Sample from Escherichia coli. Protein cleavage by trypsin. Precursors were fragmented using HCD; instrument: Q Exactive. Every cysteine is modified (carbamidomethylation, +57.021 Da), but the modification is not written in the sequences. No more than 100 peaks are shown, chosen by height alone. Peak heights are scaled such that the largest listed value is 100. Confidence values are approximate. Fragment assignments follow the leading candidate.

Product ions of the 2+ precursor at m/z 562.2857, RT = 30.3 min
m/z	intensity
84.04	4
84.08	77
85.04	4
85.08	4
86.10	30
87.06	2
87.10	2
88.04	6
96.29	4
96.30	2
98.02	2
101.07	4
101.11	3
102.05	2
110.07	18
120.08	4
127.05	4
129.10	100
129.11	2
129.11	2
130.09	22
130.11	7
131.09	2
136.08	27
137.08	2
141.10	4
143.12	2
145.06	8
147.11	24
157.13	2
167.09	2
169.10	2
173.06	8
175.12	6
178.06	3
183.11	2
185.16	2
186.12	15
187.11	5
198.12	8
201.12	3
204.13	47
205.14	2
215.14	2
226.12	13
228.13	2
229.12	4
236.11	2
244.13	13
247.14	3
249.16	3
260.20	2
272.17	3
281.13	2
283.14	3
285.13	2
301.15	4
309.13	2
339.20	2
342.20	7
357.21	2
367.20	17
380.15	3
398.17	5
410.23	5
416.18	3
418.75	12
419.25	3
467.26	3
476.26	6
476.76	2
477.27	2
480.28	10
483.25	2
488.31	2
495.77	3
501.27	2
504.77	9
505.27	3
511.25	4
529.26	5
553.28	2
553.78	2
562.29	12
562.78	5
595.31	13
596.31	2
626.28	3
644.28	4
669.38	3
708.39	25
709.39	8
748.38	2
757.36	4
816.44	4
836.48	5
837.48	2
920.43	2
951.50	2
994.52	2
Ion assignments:
* 129.10 = y1-H2O
* 84.08 = imm K-NH3
* 204.13 = y2
* 86.10 = imm L/I
* 136.08 = imm Y
* 708.39 = y6
* 147.11 = y1
* 130.09 = y1-NH3
* 367.20 = y3
* 186.12 = y2-H2O
* 595.31 = y5
* 244.13 = int. N[+0.9840]K
* 418.75 = y7++
* 562.29 = p++
* 480.28 = y4
* 504.77 = y9++
* 709.39 = y6 isotope
* 173.06 = b2
* 145.06 = a2
* 342.20 = int. LDL
* 476.26 = y8++
* 88.04 = a1
* 529.26 = b5
* 836.48 = y7
* 410.23 = y7-NH3++
* 398.17 = b4-H2O
* 187.11 = y2-NH3
* 644.28 = b6
* 301.15 = int. GN[+0.9840]K
* 511.25 = b5-H2O
* 229.12 = int. LD
* 757.36 = b7
* 85.08 = imm K-NH3 isotope
* 201.12 = int. LD-CO
* 505.27 = int. LDLY
* 495.77 = y9-H2O++
* 419.25 = y7++ isotope
* 101.11 = imm K
* 467.26 = y8-H2O++
* 626.28 = b6-H2O
* 416.18 = b4
* 357.21 = int. N[+0.9840]KL
* 596.31 = y5 isotope
* 137.08 = imm Y isotope
* 553.28 = p-H2O++
* 837.48 = y7 isotope
* 476.76 = y8++ isotope
* 87.10 = imm L/I isotope
* 553.78 = p-H2O++ isotope
* 501.27 = a5
* 920.43 = b8
* 205.14 = y2 isotope
* 131.09 = y1-NH3 isotope
Suggested sequence: DGN[+0.9840]KLDLYGK
Confidence: confident, 99%
Modifications: deamidation on N3
Molecular formula: C49H78N12O18
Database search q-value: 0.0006
Residues the ladder does not order: none